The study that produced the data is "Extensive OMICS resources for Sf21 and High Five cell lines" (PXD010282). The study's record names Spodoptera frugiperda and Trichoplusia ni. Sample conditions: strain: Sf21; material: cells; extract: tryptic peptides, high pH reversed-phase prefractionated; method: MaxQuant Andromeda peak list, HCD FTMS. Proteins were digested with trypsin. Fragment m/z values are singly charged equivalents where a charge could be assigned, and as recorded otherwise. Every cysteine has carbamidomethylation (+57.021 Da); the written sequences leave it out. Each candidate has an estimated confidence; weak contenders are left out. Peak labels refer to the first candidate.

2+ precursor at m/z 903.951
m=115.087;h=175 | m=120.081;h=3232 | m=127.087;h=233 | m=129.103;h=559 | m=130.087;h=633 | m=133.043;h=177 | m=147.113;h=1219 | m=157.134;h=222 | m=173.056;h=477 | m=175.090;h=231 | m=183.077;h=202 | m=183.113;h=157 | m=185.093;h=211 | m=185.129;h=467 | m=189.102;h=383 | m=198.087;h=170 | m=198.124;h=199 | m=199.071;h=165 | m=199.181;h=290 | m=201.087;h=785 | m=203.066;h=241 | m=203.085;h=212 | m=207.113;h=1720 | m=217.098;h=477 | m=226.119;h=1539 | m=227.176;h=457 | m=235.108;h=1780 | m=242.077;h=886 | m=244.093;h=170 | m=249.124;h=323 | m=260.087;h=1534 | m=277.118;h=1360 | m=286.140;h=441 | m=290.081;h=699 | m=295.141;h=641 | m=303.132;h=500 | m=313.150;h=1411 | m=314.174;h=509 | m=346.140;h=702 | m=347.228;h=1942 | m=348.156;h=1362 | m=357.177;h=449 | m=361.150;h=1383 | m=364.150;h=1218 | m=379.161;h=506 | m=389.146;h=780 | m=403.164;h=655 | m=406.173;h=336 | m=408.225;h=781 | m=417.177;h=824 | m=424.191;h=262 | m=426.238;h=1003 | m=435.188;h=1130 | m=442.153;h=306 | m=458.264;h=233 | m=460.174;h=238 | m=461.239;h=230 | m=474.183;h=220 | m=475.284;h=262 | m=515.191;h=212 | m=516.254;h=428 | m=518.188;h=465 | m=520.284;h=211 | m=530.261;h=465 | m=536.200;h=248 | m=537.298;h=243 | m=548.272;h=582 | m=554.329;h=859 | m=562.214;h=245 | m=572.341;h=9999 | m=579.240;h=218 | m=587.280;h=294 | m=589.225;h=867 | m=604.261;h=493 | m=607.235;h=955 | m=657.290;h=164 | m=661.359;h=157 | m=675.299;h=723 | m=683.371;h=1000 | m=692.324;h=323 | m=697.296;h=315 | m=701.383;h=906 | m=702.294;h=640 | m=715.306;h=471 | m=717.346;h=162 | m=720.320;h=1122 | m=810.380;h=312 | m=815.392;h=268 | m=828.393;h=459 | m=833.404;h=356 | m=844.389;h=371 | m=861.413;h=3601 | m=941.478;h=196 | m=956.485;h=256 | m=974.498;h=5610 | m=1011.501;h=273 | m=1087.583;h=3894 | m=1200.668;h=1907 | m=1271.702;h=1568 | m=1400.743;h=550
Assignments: 120.08 (imm(F)); 129.10 (y1-H2O); 130.09 (y1-NH3); 133.04 (imm(C(cam))); 147.11 (y1); 157.13 (internal AL-CO); 173.06 (b2); 183.08 (internal EA-H2O); 185.13 (internal AL); 198.12 (internal PQ-CO); 199.18 (internal LI-CO); 201.09 (internal EA); 203.07 (internal DS); 207.11 (internal SF-CO); 217.10 (internal SF-H2O); 226.12 (internal PQ); 227.18 (internal LI); 235.11 (internal SF); 242.08 (b3-H2O); 249.12 (internal FE-CO); 260.09 (b3); 277.12 (internal FE); 290.08 (internal CE); 295.14 (internal PQS-H2O); 313.15 (internal PQS); 314.17 (internal EAL); 346.14 (internal SFE-H2O); 347.23 (y3); 348.16 (internal FEA); 364.15 (internal SFE); 389.15 (b4-H2O); 403.16 (internal LCE); 435.19 (internal SFEA); 458.26 (y4-NH3); 461.24 (internal FEAL); 475.28 (y4); 515.19 (internal CEPQ); 518.19 (b5-H2O); 536.20 (b5); 554.33 (y5-H2O); 572.34 (y5); 579.24 (a6); 589.23 (b6-H2O); 607.24 (b6); 683.37 (y6-H2O); 692.32 (a7); 701.38 (y6); 720.32 (b7); 815.39 (b8-H2O); 833.40 (b8); 844.39 (y7-NH3); 861.41 (y7); 956.49 (y8-H2O); 974.50 (y8); 1087.58 (y9); 1200.67 (y10); 1271.70 (y11); 1400.74 (y12)
Likeliest peptide: GDSFEALILCEPQSLK
Confidence in the match: 0.99
Close rivals: none
Explained intensity: 80% | Bonds covered: 13 of 15 | Order not fixed by the main ion series: G1-D2, S14-L15